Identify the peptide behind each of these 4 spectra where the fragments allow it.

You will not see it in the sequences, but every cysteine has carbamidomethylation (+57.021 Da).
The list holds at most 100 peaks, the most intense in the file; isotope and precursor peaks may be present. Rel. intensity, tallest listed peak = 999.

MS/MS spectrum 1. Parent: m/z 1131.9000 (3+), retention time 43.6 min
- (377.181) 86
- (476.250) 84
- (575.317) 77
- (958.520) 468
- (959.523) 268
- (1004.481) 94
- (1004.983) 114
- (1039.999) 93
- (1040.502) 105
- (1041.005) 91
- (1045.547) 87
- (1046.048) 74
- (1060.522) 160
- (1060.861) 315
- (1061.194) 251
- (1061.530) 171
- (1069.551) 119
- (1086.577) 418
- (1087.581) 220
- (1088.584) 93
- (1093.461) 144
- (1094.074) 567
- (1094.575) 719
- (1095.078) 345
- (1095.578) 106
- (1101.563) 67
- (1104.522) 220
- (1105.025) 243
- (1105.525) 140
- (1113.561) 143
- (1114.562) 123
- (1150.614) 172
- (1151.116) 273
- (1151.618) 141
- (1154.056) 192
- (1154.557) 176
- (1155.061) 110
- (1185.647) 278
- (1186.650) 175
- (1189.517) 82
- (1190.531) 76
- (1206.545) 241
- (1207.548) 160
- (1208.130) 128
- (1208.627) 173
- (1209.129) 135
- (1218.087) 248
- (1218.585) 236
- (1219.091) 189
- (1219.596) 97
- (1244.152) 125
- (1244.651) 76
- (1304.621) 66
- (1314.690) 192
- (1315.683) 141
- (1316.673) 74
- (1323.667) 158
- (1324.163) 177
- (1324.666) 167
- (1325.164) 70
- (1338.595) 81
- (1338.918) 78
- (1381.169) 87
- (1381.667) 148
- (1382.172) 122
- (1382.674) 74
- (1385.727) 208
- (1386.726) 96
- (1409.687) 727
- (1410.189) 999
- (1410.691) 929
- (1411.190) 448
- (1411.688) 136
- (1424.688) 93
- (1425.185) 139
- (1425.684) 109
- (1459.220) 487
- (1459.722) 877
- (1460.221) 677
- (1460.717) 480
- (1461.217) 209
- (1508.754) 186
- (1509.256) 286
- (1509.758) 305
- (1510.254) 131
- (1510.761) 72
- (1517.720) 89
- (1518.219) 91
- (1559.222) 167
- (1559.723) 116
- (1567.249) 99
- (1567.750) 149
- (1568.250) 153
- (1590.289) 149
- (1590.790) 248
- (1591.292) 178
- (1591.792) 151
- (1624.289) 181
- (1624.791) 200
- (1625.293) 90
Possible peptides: no confident match

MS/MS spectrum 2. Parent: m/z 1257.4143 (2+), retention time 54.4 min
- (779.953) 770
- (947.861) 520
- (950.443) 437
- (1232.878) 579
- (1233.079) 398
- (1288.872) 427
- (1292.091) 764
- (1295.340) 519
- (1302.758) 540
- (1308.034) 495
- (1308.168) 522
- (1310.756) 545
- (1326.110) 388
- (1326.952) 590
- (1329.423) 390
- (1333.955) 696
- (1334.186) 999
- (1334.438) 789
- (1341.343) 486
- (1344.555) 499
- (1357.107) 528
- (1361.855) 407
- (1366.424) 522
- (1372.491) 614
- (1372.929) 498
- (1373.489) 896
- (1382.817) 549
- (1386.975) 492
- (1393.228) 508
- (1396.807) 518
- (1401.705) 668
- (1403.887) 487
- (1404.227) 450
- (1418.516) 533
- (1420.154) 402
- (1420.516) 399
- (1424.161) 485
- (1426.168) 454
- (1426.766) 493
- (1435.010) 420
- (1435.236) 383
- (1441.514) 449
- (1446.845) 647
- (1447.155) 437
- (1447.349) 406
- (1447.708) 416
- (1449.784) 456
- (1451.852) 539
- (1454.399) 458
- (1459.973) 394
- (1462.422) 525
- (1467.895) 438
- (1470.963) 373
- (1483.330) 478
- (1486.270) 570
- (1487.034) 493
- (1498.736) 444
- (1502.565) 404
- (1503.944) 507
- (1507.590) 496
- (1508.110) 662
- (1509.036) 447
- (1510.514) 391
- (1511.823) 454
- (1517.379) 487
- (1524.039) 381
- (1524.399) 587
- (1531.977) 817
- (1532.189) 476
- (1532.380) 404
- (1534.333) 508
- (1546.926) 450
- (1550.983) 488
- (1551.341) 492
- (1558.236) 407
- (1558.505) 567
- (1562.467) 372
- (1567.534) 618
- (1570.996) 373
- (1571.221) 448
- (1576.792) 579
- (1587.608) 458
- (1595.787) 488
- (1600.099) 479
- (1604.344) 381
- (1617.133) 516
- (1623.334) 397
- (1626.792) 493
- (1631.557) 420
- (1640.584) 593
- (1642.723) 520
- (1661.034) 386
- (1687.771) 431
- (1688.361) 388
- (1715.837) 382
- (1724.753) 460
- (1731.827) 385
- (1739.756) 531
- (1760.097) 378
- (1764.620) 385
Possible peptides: no reliable match

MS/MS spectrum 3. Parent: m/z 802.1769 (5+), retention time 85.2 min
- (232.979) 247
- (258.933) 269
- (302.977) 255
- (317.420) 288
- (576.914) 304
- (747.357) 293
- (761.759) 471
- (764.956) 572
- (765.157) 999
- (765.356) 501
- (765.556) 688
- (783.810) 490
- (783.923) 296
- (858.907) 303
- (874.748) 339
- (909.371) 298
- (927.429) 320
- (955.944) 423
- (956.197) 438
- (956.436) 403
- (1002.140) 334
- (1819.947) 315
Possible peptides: none found

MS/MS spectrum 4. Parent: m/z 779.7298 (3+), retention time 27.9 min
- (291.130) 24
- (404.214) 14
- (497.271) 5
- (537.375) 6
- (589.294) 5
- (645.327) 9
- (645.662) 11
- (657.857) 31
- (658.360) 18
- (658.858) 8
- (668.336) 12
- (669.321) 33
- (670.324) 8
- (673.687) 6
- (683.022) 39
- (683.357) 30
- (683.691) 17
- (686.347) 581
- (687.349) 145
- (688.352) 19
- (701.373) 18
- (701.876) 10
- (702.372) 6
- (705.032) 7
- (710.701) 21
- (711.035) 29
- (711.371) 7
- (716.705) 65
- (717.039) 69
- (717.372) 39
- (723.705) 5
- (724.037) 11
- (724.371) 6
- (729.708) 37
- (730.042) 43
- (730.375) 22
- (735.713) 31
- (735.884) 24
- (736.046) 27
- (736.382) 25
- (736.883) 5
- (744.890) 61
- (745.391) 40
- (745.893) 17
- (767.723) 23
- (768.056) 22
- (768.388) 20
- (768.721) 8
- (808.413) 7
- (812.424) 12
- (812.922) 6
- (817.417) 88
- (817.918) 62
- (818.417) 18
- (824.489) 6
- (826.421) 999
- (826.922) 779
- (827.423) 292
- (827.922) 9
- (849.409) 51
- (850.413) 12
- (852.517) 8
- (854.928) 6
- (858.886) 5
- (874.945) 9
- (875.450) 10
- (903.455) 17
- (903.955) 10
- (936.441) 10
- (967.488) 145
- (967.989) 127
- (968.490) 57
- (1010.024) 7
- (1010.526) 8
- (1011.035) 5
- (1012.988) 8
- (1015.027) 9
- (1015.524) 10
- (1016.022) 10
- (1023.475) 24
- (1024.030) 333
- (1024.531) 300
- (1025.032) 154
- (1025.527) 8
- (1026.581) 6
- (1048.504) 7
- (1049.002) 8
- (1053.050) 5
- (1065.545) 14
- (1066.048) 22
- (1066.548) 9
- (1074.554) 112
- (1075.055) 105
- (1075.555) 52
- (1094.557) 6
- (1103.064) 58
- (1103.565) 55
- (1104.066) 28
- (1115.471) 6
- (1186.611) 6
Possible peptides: not identified

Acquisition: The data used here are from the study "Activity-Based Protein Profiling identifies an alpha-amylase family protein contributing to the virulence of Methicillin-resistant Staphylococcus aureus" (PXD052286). Source species: Staphylococcus aureus. Conditions of this sample: strain: USA300 JE2; material: cells; medium: tryptic soy agar with 100 mM MgCl2; time: 24 h growth; extract: streptavidin enrichment of probe-labelled proteins. Cleaved with trypsin. Instrument: LTQ Orbitrap; fragmentation: CID.